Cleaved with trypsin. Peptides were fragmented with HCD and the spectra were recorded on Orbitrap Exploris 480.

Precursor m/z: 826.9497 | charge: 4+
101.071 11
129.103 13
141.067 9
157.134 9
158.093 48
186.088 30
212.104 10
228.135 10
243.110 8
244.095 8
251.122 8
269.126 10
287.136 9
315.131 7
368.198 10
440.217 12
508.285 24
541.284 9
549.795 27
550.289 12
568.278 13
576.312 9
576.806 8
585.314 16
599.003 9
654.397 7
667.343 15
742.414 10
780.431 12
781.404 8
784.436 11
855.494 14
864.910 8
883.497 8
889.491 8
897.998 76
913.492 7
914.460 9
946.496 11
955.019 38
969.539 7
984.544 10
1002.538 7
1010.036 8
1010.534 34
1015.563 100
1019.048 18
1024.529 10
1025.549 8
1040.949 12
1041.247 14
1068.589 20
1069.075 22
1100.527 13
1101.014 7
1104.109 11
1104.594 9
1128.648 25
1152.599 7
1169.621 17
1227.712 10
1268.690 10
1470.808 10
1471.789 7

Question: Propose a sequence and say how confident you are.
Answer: NATVDKLLNEAVQNPNLDQVIPTYHKIEK [0.99]

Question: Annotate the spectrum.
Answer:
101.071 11 imm Q
129.103 13 y1-H2O
141.067 9 none
157.134 9 none
158.093 48 a2
186.088 30 b2
212.104 10 int. NP
228.135 10 int. LN
243.110 8 int. QN
244.095 8 int. NE
251.122 8 none
269.126 10 b3-H2O
287.136 9 b3
315.131 7 int. NEA
368.198 10 b4-H2O
440.217 12 int. PNLD
508.285 24 y8++
541.284 9 b10-NH3++
549.795 27 b10++
550.289 12 none
568.278 13 int. PNLDQ
576.312 9 b11-H2O++
576.806 8 b11-NH3++
585.314 16 b11++
599.003 9 y15+++
654.397 7 y5
667.343 15 int. PNLDQV
742.414 10 b7
780.431 12 none
781.404 8 none
784.436 11 none
855.494 14 b8
864.910 8 none
883.497 8 none
889.491 8 y15-NH3++
897.998 76 y15++
913.492 7 none
914.460 9 none
946.496 11 y16-NH3++
955.019 38 y16++
969.539 7 b9
984.544 10 none
1002.538 7 none
1010.036 8 y17-H2O++
1010.534 34 b27+++
1015.563 100 y8
1019.048 18 y17++
1024.529 10 none
1025.549 8 none
1040.949 12 none
1041.247 14 none
1068.589 20 y18++
1069.075 22 none
1100.527 13 none
1101.014 7 none
1104.109 11 y19++
1104.594 9 none
1128.648 25 y9
1152.599 7 b11-NH3
1169.621 17 b11
1227.712 10 y10
1268.690 10 b12
1470.808 10 y12
1471.789 7 none

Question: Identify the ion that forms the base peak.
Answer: Peak m/z 1015.563 -> y8: the last 8 residues (PTYHKIEK), charge 1+.

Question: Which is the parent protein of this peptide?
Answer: Periplasmic oligopeptide-binding protein (DEACI_1014, A0A8S0WWL1), residues 488 to 516.